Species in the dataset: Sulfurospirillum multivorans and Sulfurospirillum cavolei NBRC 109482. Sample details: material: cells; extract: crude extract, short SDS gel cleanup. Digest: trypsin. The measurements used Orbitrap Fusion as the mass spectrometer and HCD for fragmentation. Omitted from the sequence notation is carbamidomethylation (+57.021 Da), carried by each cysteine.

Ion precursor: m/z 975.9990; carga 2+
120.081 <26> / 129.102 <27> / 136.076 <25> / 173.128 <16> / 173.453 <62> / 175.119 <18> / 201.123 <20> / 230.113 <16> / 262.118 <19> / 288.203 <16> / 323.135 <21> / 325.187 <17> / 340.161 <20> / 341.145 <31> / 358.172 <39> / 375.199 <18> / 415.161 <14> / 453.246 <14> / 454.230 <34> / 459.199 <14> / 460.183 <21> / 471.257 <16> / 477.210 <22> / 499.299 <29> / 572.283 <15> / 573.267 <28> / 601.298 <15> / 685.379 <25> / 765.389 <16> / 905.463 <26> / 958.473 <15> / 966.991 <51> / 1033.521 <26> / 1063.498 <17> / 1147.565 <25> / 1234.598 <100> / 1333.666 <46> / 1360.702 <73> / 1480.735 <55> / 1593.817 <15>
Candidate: QTQIFVSNGAGYWGPAVR (high)
Elemental formula: C89H131N25O25; Calculated mass: 1949.9748 Da; Error: +4.4 ppm; Cleavages seen: 11 of 17; Species: Sulfurospirillum multivorans; Precursor neutral mass: 1949.983 Da; Residues whose order the peaks leave open: Q1-T2, G9-A10, G11-Y12, G14-V17
Annotation: [(175.12, "y1 +R"), (499.30, "y5"), (685.38, "y6 +W"), (905.46, "y8 +GY"), (1033.52, "y10 +GA"), (1147.57, "y11 +N"), (1234.60, "y12 +S"), (1333.67, "y13 +V"), (1480.74, "y14 +F"), (1593.82, "y15 +I"), (230.11, "b2 +QT"), (358.17, "b3 +Q"), (471.26, "b4 +I"), (340.16, "b3-H2O"), (341.15, "b3-NH3"), (453.25, "b4-H2O"), (454.23, "b4-NH3"), (601.30, "b5-NH3"), (966.99, "prec-H2O²⁺"), (325.19, "internal GPAV"), (120.08, "imm F"), (136.08, "imm Y")]